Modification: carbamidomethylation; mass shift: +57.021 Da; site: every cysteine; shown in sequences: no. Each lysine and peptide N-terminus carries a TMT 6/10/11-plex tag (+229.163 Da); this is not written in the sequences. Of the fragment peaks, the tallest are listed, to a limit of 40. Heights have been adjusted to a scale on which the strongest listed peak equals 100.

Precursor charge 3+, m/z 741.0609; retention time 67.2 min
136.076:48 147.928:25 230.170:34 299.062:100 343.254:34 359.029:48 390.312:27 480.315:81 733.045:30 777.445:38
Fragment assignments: b_2 = 480.315; imm Y = 136.076; y_7 = 777.445; b_1 = 343.254; intact tag = 230.170
Best match: IHYENNSPFLTISSITR (60%)
Measured neutral mass: 2220.161 Da

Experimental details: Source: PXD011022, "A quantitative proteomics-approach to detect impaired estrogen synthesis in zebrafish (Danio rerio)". The analysed material came from Danio rerio. Zebrafish were exposed for 21 days to the aromatase inhibitor fadrozole at 0, 0.1, 1 and 10 µg/L in a fish short-term reproduction assay to link aromatase inhibition with reproductive effects. Liver and gonad proteomes of each sex were quantified by TMT-6plex, with the dose groups and replicates pooled into one multiplexed run per tissue. Conditions of this sample: material: testis; time: 21 days exposure. Digestion enzyme: trypsin. Acquisition was done on Q Exactive.